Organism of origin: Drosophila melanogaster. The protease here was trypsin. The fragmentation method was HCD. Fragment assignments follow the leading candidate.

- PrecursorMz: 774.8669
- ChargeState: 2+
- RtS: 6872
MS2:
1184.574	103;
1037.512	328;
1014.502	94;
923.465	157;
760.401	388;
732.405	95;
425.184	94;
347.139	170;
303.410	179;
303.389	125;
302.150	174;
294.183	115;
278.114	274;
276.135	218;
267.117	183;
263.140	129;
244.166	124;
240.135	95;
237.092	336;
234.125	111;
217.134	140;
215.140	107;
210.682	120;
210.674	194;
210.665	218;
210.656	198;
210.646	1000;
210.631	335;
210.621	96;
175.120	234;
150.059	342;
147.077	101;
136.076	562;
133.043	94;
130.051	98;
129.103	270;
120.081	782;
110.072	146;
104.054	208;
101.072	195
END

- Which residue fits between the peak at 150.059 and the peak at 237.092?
  The spacing comes out at 87.033. That corresponds to serine (S), residue mass 87.032.

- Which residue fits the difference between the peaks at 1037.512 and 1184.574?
  It works out to 147.062, which fits phenylalanine (F) (residue mass 147.068).

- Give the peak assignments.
  101.072 -> immonium Q; 104.054 -> immonium M; 120.081 -> immonium F; 136.076 -> immonium Y; 150.059 -> y1; 237.092 -> y2; 240.135 -> b2-NH3; 347.139 -> y3-H2O; 425.184 -> int(YNF); 732.405 -> a7; 760.401 -> b7; 923.465 -> b8; 1037.512 -> b9; 1184.574 -> b10

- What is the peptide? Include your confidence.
  KQFGDAIYNFQSM [secure, 99%]

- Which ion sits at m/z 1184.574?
  That's b10 at m/z 1184.574, in other words the first 10 residues (KQFGDAIYNF), charge 1+.